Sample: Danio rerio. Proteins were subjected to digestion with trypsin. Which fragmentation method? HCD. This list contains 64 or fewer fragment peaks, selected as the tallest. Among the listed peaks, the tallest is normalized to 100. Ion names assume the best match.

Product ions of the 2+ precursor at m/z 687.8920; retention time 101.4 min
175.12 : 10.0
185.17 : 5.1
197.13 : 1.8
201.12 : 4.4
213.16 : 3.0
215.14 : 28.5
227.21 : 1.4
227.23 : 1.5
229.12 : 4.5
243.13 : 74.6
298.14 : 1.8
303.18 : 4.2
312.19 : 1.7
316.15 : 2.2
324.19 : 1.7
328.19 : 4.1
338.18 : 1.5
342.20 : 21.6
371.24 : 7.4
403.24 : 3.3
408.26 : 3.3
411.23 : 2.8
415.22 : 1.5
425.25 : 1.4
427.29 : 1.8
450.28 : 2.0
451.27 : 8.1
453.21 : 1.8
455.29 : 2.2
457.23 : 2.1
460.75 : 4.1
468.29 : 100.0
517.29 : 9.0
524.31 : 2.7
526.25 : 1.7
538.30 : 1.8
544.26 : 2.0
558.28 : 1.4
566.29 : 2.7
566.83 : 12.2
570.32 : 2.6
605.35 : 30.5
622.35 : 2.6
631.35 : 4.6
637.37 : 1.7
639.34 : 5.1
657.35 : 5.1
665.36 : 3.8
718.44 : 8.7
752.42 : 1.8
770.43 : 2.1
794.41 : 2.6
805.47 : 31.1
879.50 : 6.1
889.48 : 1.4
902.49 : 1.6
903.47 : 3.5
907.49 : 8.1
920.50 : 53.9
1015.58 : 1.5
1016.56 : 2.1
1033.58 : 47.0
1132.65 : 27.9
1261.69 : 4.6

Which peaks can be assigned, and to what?
y(1) at 175.12, y(3) at 371.24, y(4) at 468.29, y(5) at 605.35, y(6) at 718.44, y(7) at 805.47, y(7)++ at 403.24, y(8) at 920.50, y(8)++ at 460.75, y(9) at 1033.58, y(9)++ at 517.29, y(10) at 1132.65, y(10)++ at 566.83, y(11) at 1261.69, y(11)++ at 631.35, b(2) at 243.13, b(3) at 342.20, b(4) at 455.29, b(5) at 570.32, b(6) at 657.35, b(7) at 770.43, b(8) at 907.49, y(4)-H2O at 450.28, y(4)-NH3 at 451.27, y(8)-H2O at 902.49, y(8)-NH3 at 903.47, y(9)-H2O at 1015.58, y(9)-NH3 at 1016.56, y(11)-H2O++ at 622.35, b(3)-H2O at 324.19, b(6)-H2O at 639.34, b(7)-H2O at 752.42, b(8)-H2O at 889.48, a(2) at 215.14, a(4) at 427.29, a(8) at 879.50, internal VL-CO at 185.17, internal PV at 197.13, internal SL at 201.12, internal VL at 213.16, internal EV at 229.12, internal LDS-H2O at 298.14, internal LDS at 316.15, internal VLD at 328.19, internal SLH at 338.18, internal VLDS at 415.22, internal DSLH at 453.21, internal EVLD at 457.23

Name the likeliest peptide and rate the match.
1. LEVLDSLHPPVR | confident